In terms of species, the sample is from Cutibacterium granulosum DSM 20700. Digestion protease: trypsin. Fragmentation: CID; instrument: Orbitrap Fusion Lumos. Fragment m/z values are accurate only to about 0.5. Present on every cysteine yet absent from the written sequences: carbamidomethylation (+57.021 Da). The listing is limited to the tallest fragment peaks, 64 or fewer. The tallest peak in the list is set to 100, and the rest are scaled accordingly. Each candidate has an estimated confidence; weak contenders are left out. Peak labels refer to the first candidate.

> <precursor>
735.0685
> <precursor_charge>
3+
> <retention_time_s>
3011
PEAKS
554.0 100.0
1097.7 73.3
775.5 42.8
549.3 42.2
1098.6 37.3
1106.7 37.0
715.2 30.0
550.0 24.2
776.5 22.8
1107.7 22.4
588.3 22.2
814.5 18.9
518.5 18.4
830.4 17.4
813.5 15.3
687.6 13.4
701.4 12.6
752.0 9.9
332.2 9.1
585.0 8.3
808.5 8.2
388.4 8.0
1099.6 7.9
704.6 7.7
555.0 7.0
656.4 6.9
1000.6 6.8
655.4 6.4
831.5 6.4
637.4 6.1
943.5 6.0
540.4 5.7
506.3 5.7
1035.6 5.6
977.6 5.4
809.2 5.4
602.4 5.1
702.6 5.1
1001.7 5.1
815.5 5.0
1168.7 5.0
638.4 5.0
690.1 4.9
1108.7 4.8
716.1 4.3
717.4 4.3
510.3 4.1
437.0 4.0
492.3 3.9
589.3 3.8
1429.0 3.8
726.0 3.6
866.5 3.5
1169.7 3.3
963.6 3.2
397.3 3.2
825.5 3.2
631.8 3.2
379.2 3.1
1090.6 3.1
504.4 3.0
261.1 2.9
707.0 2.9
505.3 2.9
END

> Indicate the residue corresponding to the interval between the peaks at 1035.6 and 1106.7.
It works out to 71.1, which fits alanine (A) (residue mass 71.0).

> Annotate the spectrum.
- 554.0: b10++
- 1097.7: y10
- 775.5: b7
- 549.3: y10++
- 1098.6: y10 iso1
- 1106.7: b10
- 715.2: y13++
- 776.5: b7 iso1
- 1107.7: b10 iso1
- 588.3: y5
- 518.5: b9++
- 830.4: y7
- 813.5: y7-NH3
- 687.6: b13++
- 701.4: y6
- 752.0: b14++
- 585.0: y11++
- 808.5: b15++
- 388.4: b7++
- 1000.6: y9
- 831.5: y7 iso1
- 943.5: y8
- 540.4: y10-H2O++
- 1035.6: b9
- 602.4: b11++
- 702.6: y6 iso1
- 1001.7: y9 iso1
- 1168.7: y11
- 437.0: b8++
- 589.3: y5 iso1
- 1169.7: y11 iso1
- 504.4: b4

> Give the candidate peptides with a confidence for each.
HRLPSLAPYAPGLELPNTEK (high)

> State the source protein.
Aminotransferase DegT (H641_03652, U1EZV5), residues 317 to 336; number of other genes with the same peptide: 1.

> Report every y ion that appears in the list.
y5, y6, y7, y8, y9, y10, y11 and y13.

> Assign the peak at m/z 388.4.
The ion b7++ gives the peak at m/z 388.4; it corresponds to the first 7 residues (HRLPSLA), charge 2+.

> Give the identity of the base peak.
The ion b10++ accounts for m/z 554.0: the first 10 residues (HRLPSLAPYA), charge 2+.